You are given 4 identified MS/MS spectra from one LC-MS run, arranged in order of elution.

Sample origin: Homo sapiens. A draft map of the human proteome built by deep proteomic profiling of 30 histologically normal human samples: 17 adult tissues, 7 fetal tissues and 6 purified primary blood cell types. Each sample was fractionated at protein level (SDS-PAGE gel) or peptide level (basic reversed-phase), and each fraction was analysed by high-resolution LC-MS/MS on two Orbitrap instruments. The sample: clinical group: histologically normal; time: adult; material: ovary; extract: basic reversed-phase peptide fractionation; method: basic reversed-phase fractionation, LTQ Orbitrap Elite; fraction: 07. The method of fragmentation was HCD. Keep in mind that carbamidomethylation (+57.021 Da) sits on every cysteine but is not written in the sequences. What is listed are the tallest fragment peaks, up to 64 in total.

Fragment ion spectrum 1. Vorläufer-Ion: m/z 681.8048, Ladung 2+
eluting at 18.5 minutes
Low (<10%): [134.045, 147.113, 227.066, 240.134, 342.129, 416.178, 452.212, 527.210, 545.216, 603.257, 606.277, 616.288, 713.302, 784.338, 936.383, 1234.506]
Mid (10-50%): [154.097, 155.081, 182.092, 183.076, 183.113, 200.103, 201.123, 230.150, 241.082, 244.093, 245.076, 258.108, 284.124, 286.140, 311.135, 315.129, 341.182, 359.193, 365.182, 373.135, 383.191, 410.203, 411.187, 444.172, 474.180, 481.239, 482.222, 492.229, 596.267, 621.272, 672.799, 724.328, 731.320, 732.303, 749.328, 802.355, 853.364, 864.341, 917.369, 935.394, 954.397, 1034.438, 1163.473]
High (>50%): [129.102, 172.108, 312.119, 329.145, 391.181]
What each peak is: y1 +D 134.045, y3 +KE 391.181, y4 +T 492.229, y5 +E 621.272, y6 +Q 749.328, y8 +AN(+0.98) 935.394, b2 +QA 200.103, b3 +E 329.145, y2-H2O 245.076, y5-H2O 603.257, y6-H2O 731.320, y6-NH3 732.303, b2-H2O 182.092, b2-NH3 183.076, b3-H2O 311.135, b3-NH3 312.119, b4-H2O 410.203, b4-NH3 411.187, b5-H2O 481.239, b5-NH3 482.222, b6-H2O 596.267, b7-H2O 724.328, b8-H2O 853.364, b11-H2O 2+ 606.277, a2 172.108, p-H2O 2+ 672.799, int TK 230.150, int N(+0.98)Q 244.093, int QE 258.108, int VAN(+0.98) 286.140, int AN(+0.98)Q 315.129, int ETK-H2O 341.182, int ETK 359.193, int N(+0.98)QE 373.135, int AN(+0.98)QE 444.172, int N(+0.98)QET 474.180
Putative IDs:
1. QAEVAN(+0.98)QETKED: 99%
Mods: deamidation on N6
Observed mass: 1361.595 Da

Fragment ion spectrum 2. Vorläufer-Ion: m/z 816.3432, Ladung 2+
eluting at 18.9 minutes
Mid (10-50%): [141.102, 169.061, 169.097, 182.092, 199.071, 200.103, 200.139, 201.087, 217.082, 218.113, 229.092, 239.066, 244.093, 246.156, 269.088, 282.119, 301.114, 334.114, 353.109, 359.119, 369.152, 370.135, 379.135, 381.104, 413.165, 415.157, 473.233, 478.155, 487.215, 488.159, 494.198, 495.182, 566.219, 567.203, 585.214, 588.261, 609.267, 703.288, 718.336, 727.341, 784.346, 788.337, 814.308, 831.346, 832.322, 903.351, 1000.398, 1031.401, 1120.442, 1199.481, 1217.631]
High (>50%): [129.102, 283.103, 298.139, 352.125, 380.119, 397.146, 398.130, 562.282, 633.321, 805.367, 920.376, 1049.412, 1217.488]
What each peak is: y2 +QA 218.113, y5 +KTD 562.282, y6 +A 633.321, y8 +GD 805.367, y12 2+ 609.267, b3 +EGN 301.114, b4 +N 415.157, y2-H2O 200.103, y2-NH3 201.087, y8-NH3 788.337, b2-H2O 169.061, b3-H2O 283.103, b4-H2O 397.146, b4-NH3 398.130, b5-H2O 494.198, b5-NH3 495.182, b6-NH3 566.219, int GDA 244.093, int PAE 298.139, int N(+0.98)GDA 359.119, int PAEN(+0.98) 413.165, int KTDQ 473.233, int PAEN(+0.98)GD 585.214
Putative IDs:
1. EGNNPAEN(+0.98)GDAKTDQA: 90%
Mods: deamidation on N8
Observed mass: 1630.672 Da

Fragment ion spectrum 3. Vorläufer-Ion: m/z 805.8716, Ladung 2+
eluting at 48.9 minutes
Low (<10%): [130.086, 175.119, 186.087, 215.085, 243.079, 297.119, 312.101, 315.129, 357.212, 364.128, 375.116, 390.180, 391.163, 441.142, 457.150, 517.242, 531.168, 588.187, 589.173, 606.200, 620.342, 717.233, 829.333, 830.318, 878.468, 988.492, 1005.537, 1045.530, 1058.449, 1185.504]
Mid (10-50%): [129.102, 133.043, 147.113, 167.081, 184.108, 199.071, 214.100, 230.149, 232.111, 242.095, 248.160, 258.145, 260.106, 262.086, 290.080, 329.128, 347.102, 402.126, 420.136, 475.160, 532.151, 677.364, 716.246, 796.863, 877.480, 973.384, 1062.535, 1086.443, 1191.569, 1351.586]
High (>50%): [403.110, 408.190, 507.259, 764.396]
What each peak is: y1 +K 147.113, y2 +T 248.160, y3 +C 408.190, y4 +V 507.259, y5 +I 620.342, y6 +G 677.364, y7 +S 764.396, y8 +L 877.480, y9 +Q 1005.537, b2 +QM 260.106, b3 +C 420.136, b5 +Q(+0.98)G 606.200, y1-H2O 129.102, y1-NH3 130.086, y2-H2O 230.149, y3-H2O 390.180, y3-NH3 391.163, y10-NH3 1045.530, b2-H2O 242.095, b2-NH3 243.079, b3-H2O 402.126, b3-NH3 403.110, b4-H2O 531.168, b4-NH3 532.151, b5-H2O 588.187, b5-NH3 589.173, b6-H2O 716.246, b6-NH3 717.233, b7-H2O 829.333, b7-NH3 830.318, b9-H2O 973.384, a2 232.111, p-H2O 2+ 796.863, int GQ 186.087, int LSG 258.145, int CT 262.086, int CQ(+0.98) 290.080, int Q(+0.98)GQ 315.129, int CQ(+0.98)G 347.102, int SGIV 357.212, int CQ(+0.98)GQ 475.160, imm(C(cam)) 133.043
Putative IDs:
1. QMCQ(+0.98)GQLSGIVCTK: 99%
Mods: deamidation on Q4
Observed mass: 1609.729 Da

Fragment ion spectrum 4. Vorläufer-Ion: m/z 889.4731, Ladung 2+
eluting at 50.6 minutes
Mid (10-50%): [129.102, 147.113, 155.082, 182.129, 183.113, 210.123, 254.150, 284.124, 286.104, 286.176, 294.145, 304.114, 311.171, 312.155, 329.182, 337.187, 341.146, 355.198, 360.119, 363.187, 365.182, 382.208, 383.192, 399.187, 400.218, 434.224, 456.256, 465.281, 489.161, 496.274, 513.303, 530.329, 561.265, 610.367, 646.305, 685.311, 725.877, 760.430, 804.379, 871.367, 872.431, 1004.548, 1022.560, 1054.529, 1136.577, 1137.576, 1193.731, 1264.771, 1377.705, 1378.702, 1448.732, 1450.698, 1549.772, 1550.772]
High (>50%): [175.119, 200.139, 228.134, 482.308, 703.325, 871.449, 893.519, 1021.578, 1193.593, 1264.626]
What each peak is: y1 +R 175.119, y4 +PPL 482.308, y5 +Q 610.367, y8 +PSV 893.519, y9 +Q(+0.98) 1022.560, b2 +QV 228.134, b3 +T 329.182, b4 +A 400.218, b5 +L 513.303, y4-NH3 465.281, y9-H2O 1004.548, b2-H2O 210.123, b3-H2O 311.171, b3-NH3 312.155, b4-H2O 382.208, b4-NH3 383.192, b5-NH3 496.274, a2 200.139, int TAL 286.176
Putative IDs:
1. QVTALAGDQ(+0.98)PSVQPPLR: 95%
Mods: deamidation on Q9
Observed mass: 1776.932 Da